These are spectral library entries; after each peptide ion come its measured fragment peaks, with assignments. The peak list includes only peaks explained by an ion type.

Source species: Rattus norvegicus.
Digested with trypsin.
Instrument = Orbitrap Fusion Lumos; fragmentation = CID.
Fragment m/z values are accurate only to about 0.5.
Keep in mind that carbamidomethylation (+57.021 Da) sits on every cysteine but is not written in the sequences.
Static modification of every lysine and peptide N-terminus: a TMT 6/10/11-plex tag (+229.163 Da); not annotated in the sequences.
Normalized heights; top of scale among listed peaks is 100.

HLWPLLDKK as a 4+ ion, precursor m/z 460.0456
[159.09,3] = immonium W
[333.81,36] = b_3++
[367.23,4] = b_1
[382.30,7] = b_4++
[391.35,100] = y_6+++
[424.85,8] = y_3++
[438.87,5] = b_5++
[453.35,4] = y_7+++
[480.32,9] = b_2
[481.33,18] = y_4++
[537.79,7] = y_5++
[586.45,78] = y_6++
[666.33,23] = b_3
[667.30,6] = b_3 13C
Certainty: near certain, 99%

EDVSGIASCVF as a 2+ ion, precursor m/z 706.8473
[512.14,19] = y_4
[573.30,17] = b_3
[583.21,52] = y_5
[697.79,66] = precursor-H2O++
[753.36,9] = y_7
[830.46,100] = b_6
[840.40,18] = y_8
[901.51,38] = b_7
[988.56,15] = b_8
[1148.48,13] = b_9
Certainty: near certain, 99%